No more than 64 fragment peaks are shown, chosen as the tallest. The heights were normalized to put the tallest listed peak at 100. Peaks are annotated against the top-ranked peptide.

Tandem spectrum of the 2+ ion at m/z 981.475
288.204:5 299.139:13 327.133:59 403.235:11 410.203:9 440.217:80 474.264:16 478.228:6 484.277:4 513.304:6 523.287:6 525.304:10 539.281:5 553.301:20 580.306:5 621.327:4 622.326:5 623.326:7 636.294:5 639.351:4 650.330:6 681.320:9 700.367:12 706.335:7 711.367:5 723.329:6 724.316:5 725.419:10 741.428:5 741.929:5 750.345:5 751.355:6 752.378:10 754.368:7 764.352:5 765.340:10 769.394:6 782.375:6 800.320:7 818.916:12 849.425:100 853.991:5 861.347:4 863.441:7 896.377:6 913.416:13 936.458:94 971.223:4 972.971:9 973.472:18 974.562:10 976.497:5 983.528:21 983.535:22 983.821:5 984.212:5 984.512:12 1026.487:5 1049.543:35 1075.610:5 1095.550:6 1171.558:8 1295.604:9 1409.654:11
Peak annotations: 288.204 -> y2, 403.235 -> y3, 474.264 -> y4, 621.327 -> y5, 752.378 -> y6, 849.425 -> y7, 936.458 -> y8, 1049.543 -> y9, 1295.604 -> y11, 1409.654 -> y12, 327.133 -> b2, 440.217 -> b3, 553.301 -> b4, 782.375 -> b6, 913.416 -> b7, 1026.487 -> b8, 650.330 -> b5-NH3, 764.352 -> b6-H2O, 765.340 -> b6-NH3, 896.377 -> b7-NH3, 299.139 -> a2, 525.304 -> a4, 972.971 -> parent-NH3²⁺, 973.472 -> parent-NH3²⁺+i
Rank 1: YYLINDMLSPMFADLR
ID confidence: 99%
Modifications: none
Molecular formula: C90H136N20O25S2
Calculated mass: 1960.9427 Da
Order not shown by the fragments: L15-R16

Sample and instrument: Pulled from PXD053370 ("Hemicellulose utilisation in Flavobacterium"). Sample from Flavobacterium sp. F52. The sample: strain: DSM2064 (UW101); material: whole cells; medium: minimal A medium with glucose. Enzymatic digestion was performed using trypsin. The mass spectrometer used for acquisition was Orbitrap Fusion.